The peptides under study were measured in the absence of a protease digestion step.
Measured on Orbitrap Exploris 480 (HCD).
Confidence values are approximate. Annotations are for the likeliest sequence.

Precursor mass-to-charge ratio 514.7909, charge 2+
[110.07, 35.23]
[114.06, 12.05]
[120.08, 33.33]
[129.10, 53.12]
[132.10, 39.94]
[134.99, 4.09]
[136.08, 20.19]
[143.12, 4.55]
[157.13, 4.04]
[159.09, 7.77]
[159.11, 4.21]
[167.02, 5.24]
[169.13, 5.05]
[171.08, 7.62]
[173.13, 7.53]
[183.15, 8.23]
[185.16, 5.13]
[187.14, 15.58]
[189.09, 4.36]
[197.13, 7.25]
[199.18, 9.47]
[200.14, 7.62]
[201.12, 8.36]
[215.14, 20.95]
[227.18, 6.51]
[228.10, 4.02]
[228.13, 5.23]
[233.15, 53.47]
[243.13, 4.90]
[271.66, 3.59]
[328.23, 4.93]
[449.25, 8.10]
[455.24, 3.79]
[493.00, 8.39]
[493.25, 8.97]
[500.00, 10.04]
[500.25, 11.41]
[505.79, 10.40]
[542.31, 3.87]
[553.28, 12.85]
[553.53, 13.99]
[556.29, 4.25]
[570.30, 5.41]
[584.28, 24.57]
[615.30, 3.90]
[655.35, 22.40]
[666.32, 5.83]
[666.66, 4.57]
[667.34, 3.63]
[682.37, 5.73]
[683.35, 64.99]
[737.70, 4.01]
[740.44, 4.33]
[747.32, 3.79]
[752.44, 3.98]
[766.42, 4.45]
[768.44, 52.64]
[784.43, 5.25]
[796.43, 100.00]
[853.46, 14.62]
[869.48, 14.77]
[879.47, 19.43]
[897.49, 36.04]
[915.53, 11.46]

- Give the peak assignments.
  114.06	b1
132.10	y1
171.08	b2
215.14	y2-H2O
228.10	b3
233.15	y2
328.23	y3-H2O
455.24	b5
505.79	precursor-H2O(2+)
556.29	a6
584.28	b6
655.35	a7
666.32	b7-NH3
683.35	b7
768.44	a8
796.43	b8
869.48	a9
879.47	b9-H2O
897.49	b9
915.53	y9

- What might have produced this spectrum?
  - [Acetyl]-AGGAREVLTL (99%)